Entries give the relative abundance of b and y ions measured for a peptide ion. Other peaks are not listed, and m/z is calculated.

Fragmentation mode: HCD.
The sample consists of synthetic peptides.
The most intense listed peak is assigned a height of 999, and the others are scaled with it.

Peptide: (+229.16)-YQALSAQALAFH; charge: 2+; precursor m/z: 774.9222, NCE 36
mz 156.077 intensity 999 [y1]
mz 303.145 intensity 280 [y2]
mz 374.182 intensity 100 [y3]
mz 393.234 intensity 60 [b1]
mz 487.266 intensity 30 [y4]
mz 521.292 intensity 90 [b2]
mz 558.303 intensity 10 [y5]
mz 592.329 intensity 140 [b3]
mz 705.413 intensity 190 [b4]
mz 792.445 intensity 140 [b5]
mz 863.482 intensity 90 [b6]
mz 991.541 intensity 120 [b7]
mz 1062.578 intensity 150 [b8]
mz 1175.662 intensity 90 [b9]
mz 1246.699 intensity 60 [b10]

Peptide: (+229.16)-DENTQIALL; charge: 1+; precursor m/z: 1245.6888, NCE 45
mz 345.197 intensity 999 [b1]
mz 474.240 intensity 699 [b2]
mz 588.283 intensity 749 [b3]
mz 689.330 intensity 410 [b4]
mz 817.389 intensity 380 [b5]
mz 930.473 intensity 50 [b6]
mz 1001.510 intensity 20 [b7]

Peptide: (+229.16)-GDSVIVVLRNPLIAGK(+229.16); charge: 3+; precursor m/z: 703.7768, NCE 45
mz 287.192 intensity 100 [b1]
mz 376.276 intensity 230 [y1]
mz 402.219 intensity 609 [b2]
mz 433.297 intensity 480 [y2]
mz 489.251 intensity 400 [b3]
mz 504.334 intensity 739 [y3]
mz 549.353 intensity 50 [y8 2+]
mz 584.866 intensity 170 [b9 2+]
mz 588.319 intensity 899 [b4]
mz 605.895 intensity 30 [y9 2+]
mz 617.418 intensity 410 [y4]
mz 641.888 intensity 60 [b10 2+]
mz 690.414 intensity 50 [b11 2+]
mz 701.403 intensity 999 [b5]
mz 730.502 intensity 90 [y5]
mz 746.956 intensity 70 [b12 2+]
mz 761.506 intensity 30 [y12 2+]
mz 800.472 intensity 689 [b6]
mz 803.498 intensity 50 [b13 2+]
mz 827.555 intensity 250 [y6]
mz 854.556 intensity 60 [y14 2+]
mz 867.527 intensity 20 [b15 2+]
mz 899.540 intensity 300 [b7]
mz 941.598 intensity 60 [y7]
mz 1012.624 intensity 80 [b8]

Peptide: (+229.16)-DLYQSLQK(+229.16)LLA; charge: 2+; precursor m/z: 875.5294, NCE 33
mz 345.197 intensity 999 [b1]
mz 458.281 intensity 539 [b2]
mz 621.345 intensity 330 [b3]
mz 673.481 intensity 180 [y4]
mz 703.434 intensity 20 [y10 2+]
mz 717.922 intensity 969 [b8 2+]
mz 749.403 intensity 250 [b4]
mz 774.464 intensity 909 [b9 2+]
mz 801.540 intensity 130 [y5]
mz 831.006 intensity 589 [b10 2+]
mz 836.435 intensity 160 [b5]
mz 914.624 intensity 60 [y6]
mz 949.519 intensity 80 [b6]
mz 1001.656 intensity 120 [y7]
mz 1077.578 intensity 110 [b7]
mz 1129.714 intensity 80 [y8]
mz 1292.778 intensity 20 [y9]

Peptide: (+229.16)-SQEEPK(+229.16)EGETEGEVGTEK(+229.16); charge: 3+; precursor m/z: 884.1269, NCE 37
mz 317.202 intensity 330 [b1]
mz 376.276 intensity 799 [y1]
mz 445.261 intensity 280 [b2]
mz 505.318 intensity 290 [y2]
mz 574.303 intensity 649 [b3]
mz 579.332 intensity 270 [b6 2+]
mz 606.366 intensity 240 [y3]
mz 643.853 intensity 509 [b7 2+]
mz 663.387 intensity 989 [y4]
mz 672.364 intensity 190 [b8 2+]
mz 703.346 intensity 999 [b4]
mz 736.885 intensity 539 [b9 2+]
mz 762.456 intensity 519 [y5]
mz 787.409 intensity 160 [b10 2+]
mz 851.930 intensity 370 [b11 2+]
mz 880.441 intensity 220 [b12 2+]
mz 891.498 intensity 110 [y6]
mz 944.962 intensity 629 [b13 2+]
mz 948.520 intensity 460 [y7]
mz 974.517 intensity 519 [y14 2+]
mz 994.497 intensity 160 [b14 2+]
mz 1023.007 intensity 70 [b15 2+]
mz 1039.039 intensity 120 [y15 2+]
mz 1073.531 intensity 60 [b16 2+]
mz 1077.562 intensity 100 [y8]
mz 1103.560 intensity 80 [y16 2+]
mz 1178.610 intensity 140 [y9]
mz 1286.699 intensity 70 [b7]
mz 1493.717 intensity 40 [y12]

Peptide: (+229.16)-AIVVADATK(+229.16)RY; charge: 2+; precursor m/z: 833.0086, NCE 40
mz 182.081 intensity 20 [y1]
mz 301.207 intensity 999 [b1]
mz 338.182 intensity 40 [y2]
mz 414.291 intensity 729 [b2]
mz 434.266 intensity 80 [y5 2+]
mz 513.360 intensity 440 [b3]
mz 612.428 intensity 180 [b4]
mz 626.367 intensity 20 [y9 2+]
mz 683.465 intensity 50 [b5]
mz 695.440 intensity 40 [y3]
mz 742.472 intensity 40 [b10 2+]
mz 798.492 intensity 180 [b6]
mz 867.525 intensity 450 [y5]
mz 869.529 intensity 30 [b7]
mz 982.552 intensity 40 [y6]
mz 1053.589 intensity 80 [y7]
mz 1152.657 intensity 90 [y8]
mz 1251.726 intensity 80 [y9]
mz 1364.810 intensity 50 [y10]

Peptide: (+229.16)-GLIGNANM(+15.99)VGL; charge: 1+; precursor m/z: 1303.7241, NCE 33
mz 287.192 intensity 180 [b1]
mz 400.276 intensity 699 [b2]
mz 513.360 intensity 939 [b3]
mz 570.381 intensity 340 [b4]
mz 684.424 intensity 809 [b5]
mz 755.461 intensity 609 [b6]
mz 791.372 intensity 30 [y8]
mz 869.504 intensity 999 [b7]
mz 1016.540 intensity 370 [b8]
mz 1115.608 intensity 200 [b9]
mz 1172.630 intensity 120 [b10]

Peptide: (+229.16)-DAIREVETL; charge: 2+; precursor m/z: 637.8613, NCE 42
mz 132.102 intensity 377 [y1]
mz 233.150 intensity 540 [y2]
mz 343.213 intensity 639 [b4 2+]
mz 345.197 intensity 802 [b1]
mz 407.735 intensity 655 [b5 2+]
mz 416.234 intensity 999 [b2]
mz 457.269 intensity 213 [b6 2+]
mz 521.790 intensity 835 [b7 2+]
mz 529.318 intensity 966 [b3]
mz 572.314 intensity 229 [b8 2+]
mz 685.419 intensity 16 [b4]
mz 746.404 intensity 147 [y6]
mz 814.462 intensity 33 [b5]
mz 859.488 intensity 98 [y7]
mz 913.530 intensity 49 [b6]
mz 930.525 intensity 884 [y8]
mz 1042.573 intensity 33 [b7]

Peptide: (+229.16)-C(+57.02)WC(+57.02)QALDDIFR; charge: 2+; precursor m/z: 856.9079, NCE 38
mz 175.119 intensity 629 [y1]
mz 322.187 intensity 130 [y2]
mz 390.201 intensity 569 [b1]
mz 435.271 intensity 999 [y3]
mz 550.298 intensity 729 [y4]
mz 576.280 intensity 190 [b2]
mz 665.325 intensity 70 [y5]
mz 736.311 intensity 170 [b3]
mz 778.409 intensity 50 [y6]
mz 849.446 intensity 110 [y7]
mz 864.369 intensity 240 [b4]
mz 935.406 intensity 250 [b5]
mz 977.505 intensity 70 [y8]
mz 1048.491 intensity 70 [b6]
mz 1137.536 intensity 120 [y9]
mz 1163.518 intensity 170 [b7]
mz 1278.544 intensity 280 [b8]
mz 1323.615 intensity 130 [y10]
mz 1391.629 intensity 40 [b9]
mz 1538.697 intensity 60 [b10]

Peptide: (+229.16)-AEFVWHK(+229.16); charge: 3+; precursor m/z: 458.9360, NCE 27
mz 257.171 intensity 999 [y2 2+]
mz 301.207 intensity 20 [b1]
mz 350.211 intensity 470 [y3 2+]
mz 376.276 intensity 819 [y1]
mz 399.745 intensity 30 [y4 2+]
mz 430.250 intensity 180 [b2]
mz 473.279 intensity 60 [y5 2+]
mz 500.266 intensity 110 [b6 2+]
mz 513.335 intensity 909 [y2]
mz 577.318 intensity 549 [b3]
mz 676.387 intensity 919 [b4]
mz 699.414 intensity 170 [y3]
mz 862.466 intensity 240 [b5]

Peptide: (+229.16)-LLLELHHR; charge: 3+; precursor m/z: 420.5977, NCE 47
mz 156.593 intensity 20 [y2 2+]
mz 175.119 intensity 519 [y1]
mz 225.122 intensity 100 [y3 2+]
mz 312.178 intensity 310 [y2]
mz 343.254 intensity 999 [b1]
mz 449.237 intensity 130 [y3]
mz 456.338 intensity 669 [b2]
mz 562.321 intensity 40 [y4]
mz 569.422 intensity 140 [b3]
mz 691.363 intensity 20 [y5]
mz 698.465 intensity 50 [b4]

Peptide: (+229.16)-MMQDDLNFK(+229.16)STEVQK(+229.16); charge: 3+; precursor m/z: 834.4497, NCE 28
mz 361.211 intensity 278 [b1]
mz 376.276 intensity 333 [y1]
mz 492.251 intensity 111 [b2]
mz 504.334 intensity 222 [y2]
mz 603.403 intensity 166 [y3]
mz 620.310 intensity 55 [b3]
mz 639.395 intensity 111 [y7 2+]
mz 712.929 intensity 222 [y8 2+]
mz 732.445 intensity 111 [y4]
mz 735.337 intensity 333 [b4]
mz 769.951 intensity 55 [y9 2+]
mz 791.412 intensity 444 [b9 2+]
mz 826.493 intensity 999 [y10 2+]
mz 850.364 intensity 555 [b5]
mz 884.006 intensity 444 [y11 2+]
mz 885.452 intensity 166 [b11 2+]
mz 920.525 intensity 222 [y6]
mz 941.520 intensity 55 [y12 2+]
mz 949.973 intensity 278 [b12 2+]
mz 999.507 intensity 111 [b13 2+]
mz 1005.549 intensity 111 [y13 2+]
mz 1063.537 intensity 55 [b14 2+]
mz 1071.069 intensity 166 [y14 2+]

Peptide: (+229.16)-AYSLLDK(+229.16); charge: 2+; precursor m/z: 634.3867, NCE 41
mz 301.207 intensity 619 [b1]
mz 376.276 intensity 999 [y1]
mz 464.271 intensity 340 [b2]
mz 491.303 intensity 290 [y2]
mz 551.303 intensity 539 [b3]
mz 604.387 intensity 260 [y3]
mz 664.387 intensity 390 [b4]
mz 717.471 intensity 130 [y4]
mz 777.471 intensity 190 [b5]
mz 804.503 intensity 240 [y5]
mz 892.498 intensity 400 [b6]
mz 967.566 intensity 200 [y6]